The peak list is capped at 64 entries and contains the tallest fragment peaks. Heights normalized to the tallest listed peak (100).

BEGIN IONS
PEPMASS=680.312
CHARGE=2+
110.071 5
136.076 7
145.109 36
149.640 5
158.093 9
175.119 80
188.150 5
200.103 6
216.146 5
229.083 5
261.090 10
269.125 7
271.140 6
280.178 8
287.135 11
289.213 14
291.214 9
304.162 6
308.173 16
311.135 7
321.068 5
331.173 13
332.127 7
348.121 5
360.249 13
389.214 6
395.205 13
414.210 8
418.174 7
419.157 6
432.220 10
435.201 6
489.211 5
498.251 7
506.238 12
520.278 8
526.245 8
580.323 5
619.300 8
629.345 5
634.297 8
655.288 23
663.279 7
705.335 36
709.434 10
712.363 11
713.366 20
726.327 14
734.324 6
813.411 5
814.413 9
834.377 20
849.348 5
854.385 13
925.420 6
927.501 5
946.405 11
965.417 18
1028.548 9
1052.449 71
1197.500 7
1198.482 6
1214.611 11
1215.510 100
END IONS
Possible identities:
* [+144.1021]-YSMEAQAMER (0.99)
PTMs: an iTRAQ 4-plex tag on the N-terminus
Molecular formula: C53[13C]3H90N15[15N]O19S2
Calculated mass: 1358.6081 Da
Explained intensity: 57%
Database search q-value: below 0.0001
Taxon: Mus musculus
Observed mass: 1358.609 Da
Ions assigned: y1+ at 175.119; y9+ at 1052.449; y6+ at 705.335; intact tag at 145.109; b4+ at 655.288; y7+ at 834.377; y8+ at 965.417; b1+ at 308.173; b5+ at 726.327; b6+ at 854.385; b2+ at 395.205; y4+ at 506.238; y2-NH3+ at 287.135; int(ME) at 261.090; y1-NH3+ at 158.093; y5+ at 634.297; a1+ at 280.178; b3+ at 526.245; y3-NH3+ at 418.174; a3+ at 498.251; immonium Y at 136.076; int(MEA) at 332.127; int(AQ) at 200.103; b7+ at 925.420; y3+ at 435.201; int(AQA) at 271.140; y2+ at 304.162; int(SMEA) at 419.157; int(SME) at 348.121; y4-NH3+ at 489.211

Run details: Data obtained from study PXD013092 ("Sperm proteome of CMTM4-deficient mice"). The biological material was derived from Mus musculus. Protease used: trypsin. For these measurements the instrument was Q Exactive.